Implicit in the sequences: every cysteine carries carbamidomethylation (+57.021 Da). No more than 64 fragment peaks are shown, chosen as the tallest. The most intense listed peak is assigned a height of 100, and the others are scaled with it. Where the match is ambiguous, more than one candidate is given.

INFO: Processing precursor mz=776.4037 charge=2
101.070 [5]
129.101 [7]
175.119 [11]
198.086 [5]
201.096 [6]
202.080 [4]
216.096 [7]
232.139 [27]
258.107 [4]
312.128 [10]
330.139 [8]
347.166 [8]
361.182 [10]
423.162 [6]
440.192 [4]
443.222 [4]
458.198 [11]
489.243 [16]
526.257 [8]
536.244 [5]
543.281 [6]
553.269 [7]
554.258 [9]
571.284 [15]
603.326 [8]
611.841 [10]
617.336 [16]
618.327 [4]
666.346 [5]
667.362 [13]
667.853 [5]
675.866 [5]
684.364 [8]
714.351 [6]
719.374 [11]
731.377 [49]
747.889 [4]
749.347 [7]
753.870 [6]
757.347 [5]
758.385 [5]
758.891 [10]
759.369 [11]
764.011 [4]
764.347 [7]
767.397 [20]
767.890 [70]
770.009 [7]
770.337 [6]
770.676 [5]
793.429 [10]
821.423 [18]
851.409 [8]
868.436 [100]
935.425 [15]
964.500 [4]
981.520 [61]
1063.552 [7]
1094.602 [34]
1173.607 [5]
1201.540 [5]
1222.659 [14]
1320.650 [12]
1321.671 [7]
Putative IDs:
  GGSQQLLHNKQEGR (very high, 99%)
Mods: none; Formula: C63H106N24O22; Explained intensity: 79%; Backbone bonds with an ion: 13 of 13; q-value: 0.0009; Protein: Semenogelin-1 (SEMG1, P04279); Protein's organism: Homo sapiens; Observed mass: 1550.793 Da; Peptide ends: one end was not made by the enzyme; Order taken from the database: none
Fragment annotation: y7 (868.436), parent-NH3 2+ (767.890), y8 (981.520), y6 (731.377), y9 (1094.602), y2 (232.139), parent-H2O 2+ (767.397), b8 (821.423), y5 (617.336), y4 (489.243), b6 (571.284), y10 (1222.659), b12 (1320.650), y12 2+ (719.374), b5 (458.198), y1 (175.119), y10 2+ (611.841), b4-H2O (312.128), y3 (361.182), a8 (793.429), b6-NH3 (554.258), y10-NH3 2+ (603.326), b4 (330.139), b7 (684.364), y7-NH3 (851.409), SQ internal (216.096), b6-H2O (553.269), b10 (1063.552), y6-NH3 (714.351), y11 2+ (675.866), SQ-H2O internal (198.086), b11-H2O (1173.607), b7-H2O (666.346), imm Q (101.070), b5-H2O (440.192), KQEG internal (443.222), b3 (202.080), y8-NH3 (964.500), QE internal (258.107), y13 2+ (747.889)

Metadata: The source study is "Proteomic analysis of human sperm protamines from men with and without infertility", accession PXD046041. Species: Homo sapiens. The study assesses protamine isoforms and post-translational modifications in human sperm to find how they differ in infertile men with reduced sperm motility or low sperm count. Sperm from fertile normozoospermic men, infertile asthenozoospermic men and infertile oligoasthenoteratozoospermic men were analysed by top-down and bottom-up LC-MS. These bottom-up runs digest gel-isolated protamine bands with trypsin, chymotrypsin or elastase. Experimental condition: material: sperm; extract: acid-extracted protamines, gel bands of protamine 1 and 2. Digested with trypsin. Tandem mass spectra were obtained on Orbitrap Fusion Lumos.